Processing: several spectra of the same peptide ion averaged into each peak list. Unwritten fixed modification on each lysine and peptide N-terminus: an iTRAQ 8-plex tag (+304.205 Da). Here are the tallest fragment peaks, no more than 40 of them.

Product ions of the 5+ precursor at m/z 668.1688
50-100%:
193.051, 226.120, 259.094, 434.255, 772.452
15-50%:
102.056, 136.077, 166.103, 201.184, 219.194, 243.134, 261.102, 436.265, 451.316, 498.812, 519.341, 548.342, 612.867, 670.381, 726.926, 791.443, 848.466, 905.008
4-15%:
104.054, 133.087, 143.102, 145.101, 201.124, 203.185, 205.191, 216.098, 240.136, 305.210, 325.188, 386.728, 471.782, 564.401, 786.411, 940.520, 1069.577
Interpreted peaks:
| m/z | ion |
|---|---|
| 451.32 | y1 |
| 564.40 | y2 |
| 498.81 | y5 2+ |
| 612.87 | y7 2+ |
| 670.38 | y8 2+ |
| 726.93 | y9 2+ |
| 791.44 | y10 2+ |
| 848.47 | y11 2+ |
| 905.01 | y12 2+ |
| 940.52 | y13 2+ |
| 1069.58 | y15 2+ |
| 434.26 | b1 |
| 772.45 | b4 |
| 519.34 | a2 |
| 201.12 | SL internal |
| 216.10 | AGS internal |
| 226.12 | PQ internal |
| 243.13 | LE internal |
| 259.09 | EE internal |
| 325.19 | PQV internal |
| 102.06 | imm. E |
| 305.21 | intact tag |
Proposed sequence: EIPQVAGSLEEALNELDLDREFLK - 0.99
Molecular formula: C134[13C]14H242N36[15N]2O48; Calculated mass: 3335.8074 Da; From protein: Glutamine synthetase (glnA, P0A9C5); Position in protein: 407-430; Species: Escherichia coli

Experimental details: The sample was prepared from Escherichia coli. For these spectra the fragmentation method was HCD.